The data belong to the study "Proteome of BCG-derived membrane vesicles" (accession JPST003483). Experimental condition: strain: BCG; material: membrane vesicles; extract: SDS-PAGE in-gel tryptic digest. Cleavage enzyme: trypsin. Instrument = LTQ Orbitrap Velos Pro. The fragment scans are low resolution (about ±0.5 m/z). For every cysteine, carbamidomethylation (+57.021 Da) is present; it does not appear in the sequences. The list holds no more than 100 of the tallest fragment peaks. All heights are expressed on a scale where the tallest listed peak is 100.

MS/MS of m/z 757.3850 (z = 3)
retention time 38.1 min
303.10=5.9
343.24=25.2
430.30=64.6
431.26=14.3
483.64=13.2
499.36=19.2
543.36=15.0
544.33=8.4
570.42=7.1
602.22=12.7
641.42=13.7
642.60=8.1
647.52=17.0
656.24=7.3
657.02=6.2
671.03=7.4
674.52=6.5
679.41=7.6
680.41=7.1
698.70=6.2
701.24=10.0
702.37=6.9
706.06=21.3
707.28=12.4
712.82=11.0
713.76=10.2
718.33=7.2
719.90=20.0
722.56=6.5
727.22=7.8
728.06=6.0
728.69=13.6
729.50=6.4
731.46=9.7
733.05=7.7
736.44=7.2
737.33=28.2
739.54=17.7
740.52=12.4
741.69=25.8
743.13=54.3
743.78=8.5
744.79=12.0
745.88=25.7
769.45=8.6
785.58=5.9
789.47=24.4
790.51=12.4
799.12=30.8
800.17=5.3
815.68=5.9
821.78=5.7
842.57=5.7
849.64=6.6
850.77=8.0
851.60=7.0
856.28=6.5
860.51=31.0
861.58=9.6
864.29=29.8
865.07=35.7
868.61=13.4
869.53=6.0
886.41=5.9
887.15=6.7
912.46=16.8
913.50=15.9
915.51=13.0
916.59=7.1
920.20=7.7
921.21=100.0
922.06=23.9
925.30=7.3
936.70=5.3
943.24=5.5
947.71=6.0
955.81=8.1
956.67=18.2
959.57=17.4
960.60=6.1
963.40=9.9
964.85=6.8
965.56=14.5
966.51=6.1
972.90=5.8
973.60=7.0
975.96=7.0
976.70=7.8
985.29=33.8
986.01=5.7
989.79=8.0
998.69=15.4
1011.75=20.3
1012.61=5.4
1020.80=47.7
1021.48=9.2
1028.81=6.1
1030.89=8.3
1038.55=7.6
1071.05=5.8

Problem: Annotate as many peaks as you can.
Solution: 921.21 b20 2+ | 430.30 y4 | 860.51 y8 | 799.12 b18 2+ | 741.69 b17 2+ | 789.47 y7 | 706.06 b16 2+ | 499.36 b6 | 959.57 y9 | 647.52 b15-H2O 2+ | 543.36 y5 | 431.26 y4 13C | 641.42 b8 | 868.61 b10 | 790.51 y7 13C | 861.58 y8 13C | 769.45 b9 | 1038.55 b12 | 570.42 b7 | 674.52 y6 | 869.53 b10 13C | 815.68 y16 2+

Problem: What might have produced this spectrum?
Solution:
  AAADAVAAQVGIDSAVADMLPEGK [99%]

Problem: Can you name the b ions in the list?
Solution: b6, b7, b8, b9, b10, b12, b16, b17, b18 and b20.

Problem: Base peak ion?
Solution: What appears at m/z 921.21 is b20 2+, namely the first 20 residues (AAADAVAAQVGIDSAVADML), charge 2+.